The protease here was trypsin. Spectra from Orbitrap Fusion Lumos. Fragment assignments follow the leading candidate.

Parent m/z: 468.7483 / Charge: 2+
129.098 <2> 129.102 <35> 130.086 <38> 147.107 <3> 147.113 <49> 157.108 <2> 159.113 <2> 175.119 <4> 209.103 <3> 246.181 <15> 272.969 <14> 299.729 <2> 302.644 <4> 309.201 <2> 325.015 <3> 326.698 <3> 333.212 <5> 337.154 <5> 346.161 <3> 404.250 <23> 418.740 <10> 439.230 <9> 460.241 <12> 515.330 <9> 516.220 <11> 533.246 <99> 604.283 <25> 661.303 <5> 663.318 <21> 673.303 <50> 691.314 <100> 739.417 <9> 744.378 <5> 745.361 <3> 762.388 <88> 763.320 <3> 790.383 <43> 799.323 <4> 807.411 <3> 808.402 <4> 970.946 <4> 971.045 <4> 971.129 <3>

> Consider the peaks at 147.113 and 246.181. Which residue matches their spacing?
The observed gap, 99.068, agrees with the residue mass of valine (V), 99.068.

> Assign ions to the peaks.
y1 +K 147.113; y2 +V 246.181; y3 +S 333.212; y4 +A 404.250; b4 533.246; b5 +A 604.283; b5^2 302.644; b6 +S 691.314; b6^2 346.161; b7 +V 790.383; y1-H2O 129.102; y1-NH3 130.086; b4-NH3 516.220; b6-H2O 673.303; b6-H2O^2 337.154; a6 663.318; a7 762.388

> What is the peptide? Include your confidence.
RFNDASVK
ID confidence: secure, 98%

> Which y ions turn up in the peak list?
y1, y2, y3 and y4.

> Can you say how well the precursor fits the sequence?
The deviation from the calculated m/z of 468.7485 is -0.5 ppm.

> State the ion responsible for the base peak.
The signal at m/z 691.314 is annotated b6: the first 6 residues (RFNDAS), charge 1+.